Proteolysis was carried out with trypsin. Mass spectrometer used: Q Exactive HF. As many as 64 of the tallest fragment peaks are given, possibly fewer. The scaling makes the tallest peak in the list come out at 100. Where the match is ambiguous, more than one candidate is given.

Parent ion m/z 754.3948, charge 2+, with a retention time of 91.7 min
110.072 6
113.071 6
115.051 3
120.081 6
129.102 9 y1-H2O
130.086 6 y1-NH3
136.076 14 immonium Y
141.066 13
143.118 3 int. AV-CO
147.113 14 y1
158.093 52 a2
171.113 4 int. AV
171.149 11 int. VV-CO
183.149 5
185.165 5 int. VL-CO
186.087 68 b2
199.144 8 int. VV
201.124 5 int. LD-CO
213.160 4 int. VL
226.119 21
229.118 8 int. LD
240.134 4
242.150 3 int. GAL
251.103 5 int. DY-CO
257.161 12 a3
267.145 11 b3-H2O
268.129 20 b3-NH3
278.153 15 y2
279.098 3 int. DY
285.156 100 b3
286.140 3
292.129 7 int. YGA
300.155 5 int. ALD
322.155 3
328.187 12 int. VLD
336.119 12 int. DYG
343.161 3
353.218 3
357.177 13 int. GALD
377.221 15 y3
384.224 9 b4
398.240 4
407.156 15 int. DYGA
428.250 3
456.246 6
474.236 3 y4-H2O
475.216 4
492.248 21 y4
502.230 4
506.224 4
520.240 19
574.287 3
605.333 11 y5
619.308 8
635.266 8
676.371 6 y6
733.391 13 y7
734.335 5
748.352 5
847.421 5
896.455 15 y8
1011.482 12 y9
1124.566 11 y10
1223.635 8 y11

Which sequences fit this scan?
NAVVLDYGALDVMK
Posterior probability: 0.99
Other possibilities: n/a

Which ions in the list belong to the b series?
b2, b3 and b4.

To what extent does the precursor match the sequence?
The theoretical m/z is 754.3949, which gives an error of -0.1 ppm.

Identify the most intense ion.
m/z: 285.156 | Ion: b3 | Description: the first 3 residues (NAV), charge 1+

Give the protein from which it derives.
Iron compound ABC uptake transporter substrate-binding protein (yclQ, A0A8G2I1G2), residues 72 to 85; number of other genes with the same peptide: 7.